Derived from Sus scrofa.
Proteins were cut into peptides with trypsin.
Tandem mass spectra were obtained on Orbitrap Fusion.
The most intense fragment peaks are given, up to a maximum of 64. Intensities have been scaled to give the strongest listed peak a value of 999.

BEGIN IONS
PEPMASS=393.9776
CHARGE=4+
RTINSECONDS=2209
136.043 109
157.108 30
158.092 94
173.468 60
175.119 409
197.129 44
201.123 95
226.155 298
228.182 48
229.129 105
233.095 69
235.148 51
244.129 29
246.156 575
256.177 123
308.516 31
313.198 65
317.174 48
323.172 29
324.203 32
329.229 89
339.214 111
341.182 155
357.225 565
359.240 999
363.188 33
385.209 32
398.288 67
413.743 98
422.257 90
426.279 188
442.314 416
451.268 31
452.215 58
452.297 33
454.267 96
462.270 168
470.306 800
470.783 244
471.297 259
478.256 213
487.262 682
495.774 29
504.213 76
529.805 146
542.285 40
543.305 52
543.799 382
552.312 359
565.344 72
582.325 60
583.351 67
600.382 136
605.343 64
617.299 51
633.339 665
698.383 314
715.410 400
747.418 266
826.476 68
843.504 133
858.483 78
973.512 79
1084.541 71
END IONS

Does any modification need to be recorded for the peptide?
Yes, this peptide carries dioxidation on M5.

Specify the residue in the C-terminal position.
Arginine [R].

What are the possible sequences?
RVTIM[Dioxidation]PKDIQLAR (prob. 0.90)

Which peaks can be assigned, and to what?
157.108 y1-H2O+, 158.092 y1-NH3+, 175.119 y1+, 201.123 internal VT, 226.155 internal PK, 228.182 a2+, 229.129 y2-NH3+, 244.129 internal KD, 246.156 y2+, 256.177 b2+, 317.174 b5++, 329.229 a3+, 339.214 b3-H2O+, 341.182 internal PKD, 357.225 b3+, 359.240 y3+, 413.743 y7-NH3++, 422.257 y7++, 442.314 a4+, 452.297 b4-H2O+, 454.267 internal PKDI, 462.270 y8-NH3++, 470.306 b4+, 470.783 y8++, 478.256 b8-H2O++, 487.262 b8++, 504.213 internal M[Dioxidation]PKD, 543.799 b9++, 582.325 internal PKDIQ, 583.351 y5-NH3+, 600.382 y5+, 605.343 a5+, 633.339 b5+, 698.383 y6-NH3+, 715.410 y6+, 826.476 y7-NH3+, 843.504 y7+, 858.483 b7+, 973.512 b8+

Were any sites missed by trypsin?
2, after R1 and K7.

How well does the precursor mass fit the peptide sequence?
theoretical_mz=393.9777; error=-0.3 ppm.

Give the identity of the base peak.
The peak at m/z 359.240 is y3+: the last 3 residues (LAR), charge 1+.

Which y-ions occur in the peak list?
y1, y2, y3, y5, y6, y7 and y8.